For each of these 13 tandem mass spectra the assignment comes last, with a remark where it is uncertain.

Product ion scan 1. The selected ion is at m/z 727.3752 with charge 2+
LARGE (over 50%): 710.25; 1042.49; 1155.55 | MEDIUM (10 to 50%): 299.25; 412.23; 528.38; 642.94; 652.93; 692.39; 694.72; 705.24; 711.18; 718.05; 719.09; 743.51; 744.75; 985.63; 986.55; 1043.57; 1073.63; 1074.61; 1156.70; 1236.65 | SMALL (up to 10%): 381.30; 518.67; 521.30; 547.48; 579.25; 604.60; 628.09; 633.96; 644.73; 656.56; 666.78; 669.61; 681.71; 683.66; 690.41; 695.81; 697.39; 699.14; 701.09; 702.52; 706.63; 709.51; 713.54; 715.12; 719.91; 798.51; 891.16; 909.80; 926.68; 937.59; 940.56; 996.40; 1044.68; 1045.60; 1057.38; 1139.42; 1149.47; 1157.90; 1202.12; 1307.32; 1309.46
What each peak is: [(299.25, "b2"), (381.30, "y3"), (412.23, "b3"), (528.38, "y4"), (656.56, "y5"), (743.51, "y6"), (798.51, "b7"), (926.68, "b8"), (985.63, "y8"), (1042.49, "y9"), (1043.57, "y9 M+1"), (1073.63, "b9"), (1155.55, "y10"), (1156.70, "y10 M+1"), (1236.65, "b10")]
Proposed peptide: [+57.0215]-LQLGNQSQFYAK
Estimated confidence: likely
Precursor neutral mass: 1452.736 Da

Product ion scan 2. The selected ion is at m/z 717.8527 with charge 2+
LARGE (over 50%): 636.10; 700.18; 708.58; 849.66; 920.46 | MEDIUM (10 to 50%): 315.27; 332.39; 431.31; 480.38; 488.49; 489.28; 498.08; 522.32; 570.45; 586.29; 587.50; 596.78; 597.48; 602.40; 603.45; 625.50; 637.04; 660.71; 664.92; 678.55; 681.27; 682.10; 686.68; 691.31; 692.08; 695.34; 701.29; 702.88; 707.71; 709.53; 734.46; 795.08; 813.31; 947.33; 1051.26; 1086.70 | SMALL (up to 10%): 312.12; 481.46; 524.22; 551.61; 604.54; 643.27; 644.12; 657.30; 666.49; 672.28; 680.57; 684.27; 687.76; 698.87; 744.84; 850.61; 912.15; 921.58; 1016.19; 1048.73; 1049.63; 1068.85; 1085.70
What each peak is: [(312.12, "b4-H2O"), (315.27, "y3-NH3"), (332.39, "y3"), (431.31, "y4"), (488.49, "y5"), (498.08, "b6-NH3"), (570.45, "y6-NH3"), (586.29, "b7"), (587.50, "y6"), (596.78, "y12^2"), (625.50, "y13^2"), (684.27, "b8-NH3"), (708.58, "p-H2O^2"), (734.46, "y7"), (849.66, "y8"), (850.61, "y8 M+1"), (920.46, "y9"), (921.58, "y9 M+1"), (947.33, "b10"), (1048.73, "y10")]
Proposed peptide: ANGSGQAN[+0.9840]FVGVNAK
Estimated confidence: near certain
Elemental formula: C60H95N19O22; Organism: Serendipita vermifera; Precursor neutral mass: 1433.691 Da; Residues the ladder does not order: A1-N2, S4-G5, N13-K15

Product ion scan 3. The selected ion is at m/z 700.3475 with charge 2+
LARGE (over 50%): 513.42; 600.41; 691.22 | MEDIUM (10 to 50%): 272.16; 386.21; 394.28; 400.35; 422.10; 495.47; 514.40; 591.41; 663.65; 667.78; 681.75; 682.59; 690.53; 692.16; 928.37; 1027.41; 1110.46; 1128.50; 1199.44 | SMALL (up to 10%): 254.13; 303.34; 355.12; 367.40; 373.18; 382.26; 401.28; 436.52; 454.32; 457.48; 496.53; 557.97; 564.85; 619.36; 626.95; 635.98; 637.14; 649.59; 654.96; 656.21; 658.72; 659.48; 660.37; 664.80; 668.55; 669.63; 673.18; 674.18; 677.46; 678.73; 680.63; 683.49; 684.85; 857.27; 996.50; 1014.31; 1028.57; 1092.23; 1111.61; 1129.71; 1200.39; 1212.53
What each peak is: [(272.16, "y2 or b3"), (355.12, "b4-H2O"), (373.18, "b4"), (386.21, "y3"), (454.32, "b5-H2O"), (591.41, "y12-H2O^2"), (600.41, "y12^2"), (656.21, "y6-NH3"), (673.18, "y6"), (674.18, "y6 M+1"), (691.22, "p-H2O^2"), (928.37, "y9"), (996.50, "b11-H2O"), (1014.31, "b11"), (1027.41, "y10"), (1028.57, "y10 M+1"), (1110.46, "b12-H2O or y11-H2O"), (1128.50, "y11"), (1199.44, "y12"), (1200.39, "y12 M+1")]
Proposed peptide: TVATVD[-18.0106]GTDTANPR
Estimated confidence: toss-up
Close rivals: TVATVDGT[-18.0106]DTANPR [long shot]; TVATVDGTD[-18.0106]TANPR [long shot]
Same sequence; the site is what is uncertain.
Organism: Serendipita vermifera; Precursor neutral mass: 1398.680 Da

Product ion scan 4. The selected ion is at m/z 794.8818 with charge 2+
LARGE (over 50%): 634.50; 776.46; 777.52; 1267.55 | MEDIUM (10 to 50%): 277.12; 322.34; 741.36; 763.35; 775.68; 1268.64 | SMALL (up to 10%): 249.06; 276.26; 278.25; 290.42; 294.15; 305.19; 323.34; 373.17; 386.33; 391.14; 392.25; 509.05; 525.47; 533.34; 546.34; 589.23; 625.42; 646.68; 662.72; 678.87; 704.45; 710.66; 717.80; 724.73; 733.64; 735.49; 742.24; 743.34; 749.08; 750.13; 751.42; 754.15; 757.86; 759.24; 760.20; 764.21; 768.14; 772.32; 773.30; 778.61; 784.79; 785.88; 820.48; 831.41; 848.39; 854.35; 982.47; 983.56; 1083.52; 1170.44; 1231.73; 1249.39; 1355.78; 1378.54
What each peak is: [(294.15, "a2"), (322.34, "b2"), (391.14, "a3"), (589.23, "b5-H2O"), (634.50, "y12^2"), (741.36, "y6"), (742.24, "y6 M+1"), (785.88, "p-H2O^2"), (820.48, "a8"), (848.39, "b8"), (854.35, "y7"), (982.47, "y9"), (983.56, "y9 M+1"), (1083.52, "y10"), (1170.44, "y11"), (1267.55, "y12"), (1268.64, "y12 M+1")]
Proposed peptide: [+57.0215]-YTPSTGALSEQYSK
Estimated confidence: likely
Precursor neutral mass: 1587.749 Da

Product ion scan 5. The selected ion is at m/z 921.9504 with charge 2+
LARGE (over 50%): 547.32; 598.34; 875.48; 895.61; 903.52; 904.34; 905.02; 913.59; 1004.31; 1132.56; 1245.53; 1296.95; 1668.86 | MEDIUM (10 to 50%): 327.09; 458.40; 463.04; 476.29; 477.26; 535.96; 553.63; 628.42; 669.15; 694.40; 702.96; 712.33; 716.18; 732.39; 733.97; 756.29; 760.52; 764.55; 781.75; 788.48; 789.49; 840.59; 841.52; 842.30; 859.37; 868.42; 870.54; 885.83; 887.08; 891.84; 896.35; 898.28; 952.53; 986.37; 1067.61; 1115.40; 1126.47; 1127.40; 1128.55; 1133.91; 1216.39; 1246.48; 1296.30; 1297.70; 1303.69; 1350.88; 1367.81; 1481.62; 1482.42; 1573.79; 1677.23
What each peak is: [(476.29, "y4"), (547.32, "y5"), (598.34, "b5"), (628.42, "y6-H2O"), (694.40, "b6-NH3"), (760.52, "y7"), (875.48, "y8"), (1004.31, "y9"), (1132.56, "y10"), (1245.53, "y11"), (1246.48, "y11 M+1"), (1367.81, "b12"), (1573.79, "y14"), (1668.86, "b15")]
Proposed peptide: [+57.0215]-LVDNVLQEDNVADGER
Estimated confidence: likely
Precursor neutral mass: 1841.886 Da

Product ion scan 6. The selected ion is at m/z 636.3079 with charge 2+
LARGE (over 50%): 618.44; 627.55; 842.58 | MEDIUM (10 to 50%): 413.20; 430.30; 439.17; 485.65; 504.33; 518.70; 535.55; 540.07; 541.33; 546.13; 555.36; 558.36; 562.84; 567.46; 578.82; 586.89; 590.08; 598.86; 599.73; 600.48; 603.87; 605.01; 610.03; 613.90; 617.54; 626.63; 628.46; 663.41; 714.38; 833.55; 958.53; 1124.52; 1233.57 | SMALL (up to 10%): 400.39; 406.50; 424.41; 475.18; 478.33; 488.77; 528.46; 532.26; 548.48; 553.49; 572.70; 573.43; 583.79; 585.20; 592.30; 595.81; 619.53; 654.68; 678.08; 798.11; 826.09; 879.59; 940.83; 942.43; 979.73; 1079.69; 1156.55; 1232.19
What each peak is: [(413.20, "b4-NH3"), (430.30, "b4"), (439.17, "y3"), (478.33, "y7^2"), (535.55, "y8^2"), (541.33, "b5-NH3"), (558.36, "b5"), (567.46, "y4"), (578.82, "y9^2"), (627.55, "p-H2O^2"), (714.38, "y5"), (833.55, "b7"), (842.58, "y6"), (979.73, "b8-NH3"), (1079.69, "b9-H2O"), (1156.55, "y9")]
Proposed peptide: N[+0.9840]SNIQFQYTR
Estimated confidence: very likely
Close rivals: NSN[+0.9840]IQFQYTR [long shot]
Same sequence; the site is what is uncertain.
Elemental formula: C55H82N16O19; Organism: Serendipita vermifera; Precursor neutral mass: 1270.601 Da; Residues the ladder does not order: Y8-R10

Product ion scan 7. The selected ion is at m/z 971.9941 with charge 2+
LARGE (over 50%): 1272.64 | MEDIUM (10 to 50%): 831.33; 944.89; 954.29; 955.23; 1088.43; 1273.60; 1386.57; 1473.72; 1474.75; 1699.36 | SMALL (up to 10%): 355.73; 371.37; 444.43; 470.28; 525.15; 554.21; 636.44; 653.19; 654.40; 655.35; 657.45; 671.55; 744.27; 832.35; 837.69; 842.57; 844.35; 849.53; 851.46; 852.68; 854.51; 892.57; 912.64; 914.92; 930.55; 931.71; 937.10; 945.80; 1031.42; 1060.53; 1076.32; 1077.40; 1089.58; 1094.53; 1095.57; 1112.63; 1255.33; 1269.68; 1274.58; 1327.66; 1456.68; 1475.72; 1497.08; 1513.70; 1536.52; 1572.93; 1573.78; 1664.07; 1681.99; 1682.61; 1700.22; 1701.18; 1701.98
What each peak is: [(371.37, "b3"), (470.28, "b4"), (653.19, "b6-H2O"), (654.40, "b6-NH3"), (657.45, "y7"), (744.27, "y8"), (831.33, "y9"), (832.35, "y9 M+1"), (851.46, "y18^2"), (930.55, "y10"), (1031.42, "y11"), (1088.43, "y12"), (1089.58, "y12 M+1"), (1094.53, "b11-H2O"), (1112.63, "b11"), (1269.68, "b13-NH3"), (1272.64, "y14"), (1273.60, "y14 M+1"), (1386.57, "y15"), (1456.68, "y16-NH3"), (1473.72, "y16"), (1474.75, "y16 M+1"), (1513.70, "b16"), (1572.93, "y17"), (1573.78, "y17 M+1"), (1681.99, "b18-H2O")]
Proposed peptide: IQQ[+0.9840]VSNPSGTVSSGGLGEPK
Estimated confidence: very likely
Close rivals: IQ[+0.9840]QVSNPSGTVSSGGLGEPK [long shot]
Same sequence; the site is what is uncertain.
Elemental formula: C81H135N23O32; Organism: Serendipita vermifera; Precursor neutral mass: 1941.974 Da; Residues the ladder does not order: I1-Q2, P7-S8, G14-L16, G17-K20

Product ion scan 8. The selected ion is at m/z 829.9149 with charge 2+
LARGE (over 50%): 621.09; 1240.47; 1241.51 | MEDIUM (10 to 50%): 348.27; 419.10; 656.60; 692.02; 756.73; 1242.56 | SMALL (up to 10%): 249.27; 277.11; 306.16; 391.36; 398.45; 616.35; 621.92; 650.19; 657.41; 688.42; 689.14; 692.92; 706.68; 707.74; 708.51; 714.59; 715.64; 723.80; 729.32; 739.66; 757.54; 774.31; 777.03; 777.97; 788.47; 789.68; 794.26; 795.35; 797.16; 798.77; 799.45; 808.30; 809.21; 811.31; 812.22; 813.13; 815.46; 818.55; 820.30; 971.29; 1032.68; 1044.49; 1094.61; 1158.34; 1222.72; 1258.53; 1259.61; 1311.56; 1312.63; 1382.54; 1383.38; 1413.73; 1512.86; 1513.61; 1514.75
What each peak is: [(249.27, "a2"), (277.11, "b2"), (348.27, "b3"), (419.10, "b4"), (621.09, "y11^2"), (656.60, "y12^2"), (688.42, "y5"), (692.02, "y13^2"), (971.29, "b10"), (1044.49, "y9"), (1240.47, "y11"), (1241.51, "y11 M+1"), (1311.56, "y12"), (1312.63, "y12 M+1"), (1382.54, "y13"), (1383.38, "y13 M+1"), (1413.73, "b13"), (1512.86, "b14")]
Proposed peptide: LYAAPVD[-18.0106]GSDWQQVK
Estimated confidence: long shot
Close rivals: LYAAPVDGSD[-18.0106]WQQVK [long shot]; LYAAPVDGS[-18.0106]DWQQVK [long shot]
Same sequence; the site is what is uncertain.
Organism: Serendipita vermifera; Precursor neutral mass: 1657.815 Da

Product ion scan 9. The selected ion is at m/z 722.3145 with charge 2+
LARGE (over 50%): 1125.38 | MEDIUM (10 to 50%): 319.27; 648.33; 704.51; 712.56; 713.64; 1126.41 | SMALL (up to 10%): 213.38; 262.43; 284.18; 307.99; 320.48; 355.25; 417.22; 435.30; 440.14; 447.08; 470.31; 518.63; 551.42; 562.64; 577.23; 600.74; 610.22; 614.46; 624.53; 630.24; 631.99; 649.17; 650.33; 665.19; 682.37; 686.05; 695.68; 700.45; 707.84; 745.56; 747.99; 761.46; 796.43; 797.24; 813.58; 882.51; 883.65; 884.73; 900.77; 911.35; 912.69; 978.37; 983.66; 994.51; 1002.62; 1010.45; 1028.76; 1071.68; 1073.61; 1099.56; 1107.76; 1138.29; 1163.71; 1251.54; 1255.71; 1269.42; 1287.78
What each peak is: [(319.27, "y3"), (417.22, "y4-NH3"), (630.24, "b5-H2O"), (648.33, "b5"), (649.17, "b5 M+1"), (713.64, "p-H2O^2"), (796.43, "y8"), (797.24, "y8 M+1"), (882.51, "b7"), (1010.45, "b9"), (1125.38, "b10"), (1126.41, "b10 M+1"), (1251.54, "b12-H2O")]
Proposed peptide: FYVTDFSGADGSR with a sodium ion in place of a proton (+21.982 Da) (unlocalised)
Estimated confidence: very likely
Organism: Serendipita vermifera; Precursor neutral mass: 1442.614 Da

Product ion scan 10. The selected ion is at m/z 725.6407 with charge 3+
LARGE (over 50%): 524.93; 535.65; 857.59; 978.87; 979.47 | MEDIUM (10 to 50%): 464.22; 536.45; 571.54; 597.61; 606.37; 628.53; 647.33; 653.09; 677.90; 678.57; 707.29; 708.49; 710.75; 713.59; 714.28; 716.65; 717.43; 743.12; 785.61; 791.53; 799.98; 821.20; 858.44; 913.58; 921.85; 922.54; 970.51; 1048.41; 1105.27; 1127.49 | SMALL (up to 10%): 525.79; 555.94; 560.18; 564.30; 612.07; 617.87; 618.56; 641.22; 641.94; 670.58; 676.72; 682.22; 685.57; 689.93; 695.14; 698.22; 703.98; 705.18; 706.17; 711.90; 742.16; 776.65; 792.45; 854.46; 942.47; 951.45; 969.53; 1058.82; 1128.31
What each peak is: -
Proposed peptide: no confident match
Precursor neutral mass: 2173.900 Da

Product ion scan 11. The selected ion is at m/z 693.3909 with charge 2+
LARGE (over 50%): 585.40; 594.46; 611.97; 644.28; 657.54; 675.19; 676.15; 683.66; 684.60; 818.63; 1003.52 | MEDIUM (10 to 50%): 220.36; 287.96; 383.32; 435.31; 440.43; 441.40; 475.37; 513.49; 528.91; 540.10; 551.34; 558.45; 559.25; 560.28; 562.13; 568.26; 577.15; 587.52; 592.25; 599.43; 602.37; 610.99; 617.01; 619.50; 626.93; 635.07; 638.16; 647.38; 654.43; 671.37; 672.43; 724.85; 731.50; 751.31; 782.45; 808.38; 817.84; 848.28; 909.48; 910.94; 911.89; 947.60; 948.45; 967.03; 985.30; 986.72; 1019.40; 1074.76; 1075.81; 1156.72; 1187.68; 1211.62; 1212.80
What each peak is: [(383.32, "b4"), (440.43, "b5"), (551.34, "b6-NH3"), (568.26, "b6"), (587.52, "y5"), (594.46, "y12^2"), (644.28, "y6"), (731.50, "y7"), (782.45, "b9-NH3"), (818.63, "y8"), (1003.52, "y10"), (1074.76, "y11"), (1075.81, "y11 M+1"), (1187.68, "y12"), (1211.62, "b13"), (1212.80, "b13 M+1")]
Proposed peptide: VVLAGQSSGAN[+0.9840]IIR
Estimated confidence: very likely
Elemental formula: C59H104N18O20; Organism: Serendipita vermifera; Precursor neutral mass: 1384.767 Da; Residues the ladder does not order: A10-I13

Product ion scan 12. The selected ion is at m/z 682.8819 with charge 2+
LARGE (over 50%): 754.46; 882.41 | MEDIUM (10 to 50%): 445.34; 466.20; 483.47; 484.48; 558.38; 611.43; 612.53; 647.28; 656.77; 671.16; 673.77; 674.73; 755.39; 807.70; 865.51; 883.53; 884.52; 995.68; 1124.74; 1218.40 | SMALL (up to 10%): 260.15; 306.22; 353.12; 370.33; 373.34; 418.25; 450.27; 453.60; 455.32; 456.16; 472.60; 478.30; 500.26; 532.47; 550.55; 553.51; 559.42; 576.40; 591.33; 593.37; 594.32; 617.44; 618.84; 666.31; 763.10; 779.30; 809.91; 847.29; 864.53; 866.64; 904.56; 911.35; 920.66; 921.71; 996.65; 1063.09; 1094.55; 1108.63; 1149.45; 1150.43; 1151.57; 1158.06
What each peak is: [(353.12, "b4-NH3"), (370.33, "b4"), (445.34, "y4"), (455.32, "a5"), (466.20, "b5-NH3"), (483.47, "b5"), (484.48, "b5 M+1"), (558.38, "y5"), (559.42, "y5 M+1"), (593.37, "b6-H2O"), (611.43, "b6"), (612.53, "b6 M+1"), (673.77, "p-H2O^2"), (754.46, "y7"), (755.39, "y7 M+1"), (807.70, "b8"), (864.53, "y8-H2O"), (865.51, "y8-NH3"), (866.64, "y8-NH3 M+1"), (882.41, "y8"), (883.53, "y8 M+1"), (920.66, "b9"), (995.68, "y9"), (996.65, "y9 M+1")]
Proposed peptide: GALQIQPVLDNS[-18.0106]K
Estimated confidence: toss-up
Close rivals: GALQIQPVLD[-18.0106]NSK [long shot]
Same sequence; the site is what is uncertain.
Organism: Serendipita vermifera; Precursor neutral mass: 1363.749 Da

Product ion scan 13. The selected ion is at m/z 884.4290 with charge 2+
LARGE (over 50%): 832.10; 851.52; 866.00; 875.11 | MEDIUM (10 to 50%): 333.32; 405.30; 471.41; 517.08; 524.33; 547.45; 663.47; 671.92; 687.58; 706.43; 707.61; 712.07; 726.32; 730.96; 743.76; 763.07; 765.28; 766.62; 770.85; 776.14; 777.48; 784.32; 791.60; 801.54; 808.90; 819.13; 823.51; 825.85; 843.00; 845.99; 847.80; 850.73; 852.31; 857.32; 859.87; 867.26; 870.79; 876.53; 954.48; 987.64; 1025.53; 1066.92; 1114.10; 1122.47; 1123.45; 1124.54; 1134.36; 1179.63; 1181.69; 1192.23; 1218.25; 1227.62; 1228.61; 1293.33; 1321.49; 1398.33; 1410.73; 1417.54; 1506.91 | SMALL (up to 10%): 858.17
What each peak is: [(524.33, "b5-NH3"), (547.45, "y5"), (765.28, "b7-NH3"), (1114.10, "y10"), (1122.47, "b10"), (1227.62, "y11")]
Proposed peptide: LVDNVLQE[-18.0106]DNVADGER
Estimated confidence: long shot
Close rivals: LVDNVLQED[-18.0106]NVADGER [long shot]
Same sequence; the site is what is uncertain.
Precursor neutral mass: 1766.843 Da

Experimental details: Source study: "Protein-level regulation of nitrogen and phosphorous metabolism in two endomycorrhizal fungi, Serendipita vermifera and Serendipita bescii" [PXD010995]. Sampled organism(s): Serendipita vermifera MAFF 305830. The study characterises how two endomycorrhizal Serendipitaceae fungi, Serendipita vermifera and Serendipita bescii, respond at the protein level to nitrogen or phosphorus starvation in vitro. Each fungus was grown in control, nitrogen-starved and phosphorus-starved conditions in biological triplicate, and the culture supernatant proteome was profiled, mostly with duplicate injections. Enzyme used for proteolysis: trypsin. Fragments were measured at unit resolution, so match them within 0.5 m/z.